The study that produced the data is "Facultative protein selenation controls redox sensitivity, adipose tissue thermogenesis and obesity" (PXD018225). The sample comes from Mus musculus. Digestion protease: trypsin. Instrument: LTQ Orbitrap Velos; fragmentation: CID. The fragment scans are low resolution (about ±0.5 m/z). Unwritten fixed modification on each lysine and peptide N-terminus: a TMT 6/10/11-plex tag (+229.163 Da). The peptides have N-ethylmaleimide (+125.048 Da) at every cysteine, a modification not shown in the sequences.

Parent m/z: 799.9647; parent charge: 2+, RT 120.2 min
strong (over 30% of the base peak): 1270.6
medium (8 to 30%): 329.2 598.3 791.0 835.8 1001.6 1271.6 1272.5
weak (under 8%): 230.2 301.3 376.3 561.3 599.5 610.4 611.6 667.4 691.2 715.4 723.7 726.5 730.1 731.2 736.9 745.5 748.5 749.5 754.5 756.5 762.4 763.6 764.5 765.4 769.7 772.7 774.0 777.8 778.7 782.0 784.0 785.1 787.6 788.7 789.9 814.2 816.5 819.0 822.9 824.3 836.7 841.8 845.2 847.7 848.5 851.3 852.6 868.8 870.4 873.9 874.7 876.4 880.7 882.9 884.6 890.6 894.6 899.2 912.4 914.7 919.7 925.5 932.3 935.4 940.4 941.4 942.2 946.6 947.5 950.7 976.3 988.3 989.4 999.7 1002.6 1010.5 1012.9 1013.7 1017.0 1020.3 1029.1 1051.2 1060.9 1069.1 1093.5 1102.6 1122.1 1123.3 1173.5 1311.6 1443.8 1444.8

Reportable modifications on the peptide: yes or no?
No, none to report.

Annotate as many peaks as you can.
a1 = 301.3, b1 = 329.2, y4 = 598.3, y4 M+1 = 599.5, b4 = 610.4, precursor-H2O(2+) = 791.0, y6 = 876.4, y7 = 989.4, b7 = 1001.6, b7 M+1 = 1002.6, y8 = 1102.6, y9 = 1173.5, y10 = 1270.6, y10 M+1 = 1271.6, b9 = 1311.6

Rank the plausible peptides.
VPAIIYDFYLR (99%)